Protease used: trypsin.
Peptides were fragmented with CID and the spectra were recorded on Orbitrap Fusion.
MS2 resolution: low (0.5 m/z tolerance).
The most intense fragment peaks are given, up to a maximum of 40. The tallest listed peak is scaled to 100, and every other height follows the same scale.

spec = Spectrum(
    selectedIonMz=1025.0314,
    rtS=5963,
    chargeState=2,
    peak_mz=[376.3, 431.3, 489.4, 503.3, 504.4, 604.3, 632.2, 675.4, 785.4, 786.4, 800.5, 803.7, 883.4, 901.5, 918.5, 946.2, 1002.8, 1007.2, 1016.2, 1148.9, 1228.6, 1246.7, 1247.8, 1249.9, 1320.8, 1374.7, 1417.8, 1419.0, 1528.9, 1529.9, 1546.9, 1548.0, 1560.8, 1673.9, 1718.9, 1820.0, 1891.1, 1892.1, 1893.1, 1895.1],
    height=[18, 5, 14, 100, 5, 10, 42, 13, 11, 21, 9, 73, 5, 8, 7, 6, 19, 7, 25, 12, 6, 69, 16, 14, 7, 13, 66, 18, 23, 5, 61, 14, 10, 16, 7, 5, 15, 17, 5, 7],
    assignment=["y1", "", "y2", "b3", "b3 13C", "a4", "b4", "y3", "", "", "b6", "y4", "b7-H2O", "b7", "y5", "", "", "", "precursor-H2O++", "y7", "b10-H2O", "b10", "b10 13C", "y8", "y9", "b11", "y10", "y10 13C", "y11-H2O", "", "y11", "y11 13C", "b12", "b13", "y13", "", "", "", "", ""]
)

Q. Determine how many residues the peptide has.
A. 14 residues.

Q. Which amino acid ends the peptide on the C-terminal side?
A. Residue: lysine (K).

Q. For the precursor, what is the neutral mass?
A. Take the m/z, subtract 1.00728, multiply what remains by 2, and you get 2048.048 Da.

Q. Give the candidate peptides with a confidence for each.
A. [TMT6plex]-TGDEPATETDQWLK[TMT6plex] (0.99)

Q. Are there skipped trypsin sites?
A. There are none.

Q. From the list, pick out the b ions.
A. b3, b4, b6, b7, b10, b11, b12 and b13.

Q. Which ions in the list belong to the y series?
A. y1, y2, y3, y4, y5, y7, y8, y9, y10, y11 and y13.